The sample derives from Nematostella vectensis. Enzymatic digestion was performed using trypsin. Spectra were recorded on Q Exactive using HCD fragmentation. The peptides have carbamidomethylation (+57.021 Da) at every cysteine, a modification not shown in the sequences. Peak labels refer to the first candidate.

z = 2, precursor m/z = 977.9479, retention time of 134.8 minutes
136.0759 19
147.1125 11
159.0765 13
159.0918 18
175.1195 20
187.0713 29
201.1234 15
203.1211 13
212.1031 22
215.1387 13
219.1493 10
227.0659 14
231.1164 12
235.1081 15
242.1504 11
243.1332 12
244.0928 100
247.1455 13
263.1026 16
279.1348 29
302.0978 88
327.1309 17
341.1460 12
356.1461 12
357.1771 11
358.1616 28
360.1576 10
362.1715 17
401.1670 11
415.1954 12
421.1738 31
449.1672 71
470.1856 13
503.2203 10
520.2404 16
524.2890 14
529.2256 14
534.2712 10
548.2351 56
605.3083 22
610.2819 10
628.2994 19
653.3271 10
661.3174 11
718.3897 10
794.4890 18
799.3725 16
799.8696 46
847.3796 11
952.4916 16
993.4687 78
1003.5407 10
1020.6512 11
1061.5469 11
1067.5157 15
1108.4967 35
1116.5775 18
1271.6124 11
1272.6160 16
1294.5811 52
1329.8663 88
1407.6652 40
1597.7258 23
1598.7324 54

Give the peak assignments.
y1 +K = 147.1125, y4 +FMV = 524.2890, y5 +E = 653.3271, y8 +PNE = 993.4687, y9 +D = 1108.4967, y10 +W = 1294.5811, y11 +I = 1407.6652, b2 +DA = 187.0713, b3 +D = 302.0978, b4 +F = 449.1672, b5 +V = 548.2351, b6 +I = 661.3174, a2 = 159.0765, a4 = 421.1738, a5 = 520.2404, int DPN = 327.1309, int PNE = 341.1460, int DFV = 362.1715, int IWD = 415.1954, int PNEE = 470.1856, imm. W = 159.0918

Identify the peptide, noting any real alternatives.
DADFVIWDPNEEFMVK
Confidence: confident

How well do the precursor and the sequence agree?
The expected m/z is 977.9482, making the error -0.3 ppm.

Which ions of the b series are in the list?
b2, b3, b4, b5 and b6.

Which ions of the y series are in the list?
y1, y4, y5, y8, y9, y10 and y11.

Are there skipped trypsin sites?
Count: 0.